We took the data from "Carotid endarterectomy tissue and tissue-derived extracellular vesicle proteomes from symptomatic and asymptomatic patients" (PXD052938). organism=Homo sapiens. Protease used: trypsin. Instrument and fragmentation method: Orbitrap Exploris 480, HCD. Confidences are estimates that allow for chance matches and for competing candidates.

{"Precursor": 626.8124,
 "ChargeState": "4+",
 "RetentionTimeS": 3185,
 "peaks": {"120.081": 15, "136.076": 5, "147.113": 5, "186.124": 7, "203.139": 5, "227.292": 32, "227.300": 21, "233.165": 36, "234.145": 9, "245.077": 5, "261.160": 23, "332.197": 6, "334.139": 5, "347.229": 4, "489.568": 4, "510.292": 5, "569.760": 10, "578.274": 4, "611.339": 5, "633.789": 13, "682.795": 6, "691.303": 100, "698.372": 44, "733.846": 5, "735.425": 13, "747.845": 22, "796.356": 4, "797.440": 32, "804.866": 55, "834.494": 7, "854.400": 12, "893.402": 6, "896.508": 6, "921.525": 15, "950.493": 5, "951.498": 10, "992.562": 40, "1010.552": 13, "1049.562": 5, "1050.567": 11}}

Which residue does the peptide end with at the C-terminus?
Lysine, K.

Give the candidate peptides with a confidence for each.
DELLRHDSGDQDINVVSTYISK, confident, 99%

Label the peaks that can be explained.
imm(Y) 136.076
y1 147.113
y2 234.145
b2 245.077
y3 347.229
y4 510.292
b10(2+) 569.760
y5 611.339
b11(2+) 633.789
b12-NH3(2+) 682.795
b12(2+) 691.303
y6 698.372
b13(2+) 747.845
b14-NH3(2+) 796.356
y7 797.440
b14(2+) 804.866
b15(2+) 854.400
y8 896.508
y9 1010.552
Probable co-eluting peptide: FLASVSTVLTSK [z=2] - b2 261.160, b3 332.197, y7 735.425, y8 834.494, y9 921.525, y10 992.562